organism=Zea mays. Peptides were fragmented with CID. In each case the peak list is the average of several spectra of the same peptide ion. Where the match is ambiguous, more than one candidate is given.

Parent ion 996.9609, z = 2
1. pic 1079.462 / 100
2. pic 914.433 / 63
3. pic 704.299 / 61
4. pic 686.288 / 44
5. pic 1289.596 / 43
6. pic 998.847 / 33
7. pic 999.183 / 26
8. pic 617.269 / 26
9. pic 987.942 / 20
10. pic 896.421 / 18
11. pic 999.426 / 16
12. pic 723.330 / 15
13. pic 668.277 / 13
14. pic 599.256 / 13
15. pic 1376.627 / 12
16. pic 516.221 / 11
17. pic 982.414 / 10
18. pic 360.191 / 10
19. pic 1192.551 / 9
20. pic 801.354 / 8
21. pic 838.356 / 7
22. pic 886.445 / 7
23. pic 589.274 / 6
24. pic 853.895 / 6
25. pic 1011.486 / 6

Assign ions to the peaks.
360.191 y3
723.330 y6
838.356 y7
982.414 y9
1079.462 y10
1192.551 y11
1289.596 y12
1376.627 y13
516.221 b5
617.269 b6
704.299 b7
801.354 b8
914.433 b9
1011.486 b10
599.256 b6-H2O
686.288 b7-H2O
896.421 b9-H2O
589.274 a6
886.445 a9
987.942 precursor-H2O++

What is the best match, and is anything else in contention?
GETLDTSPLPGSDSFEANR, confident, 99%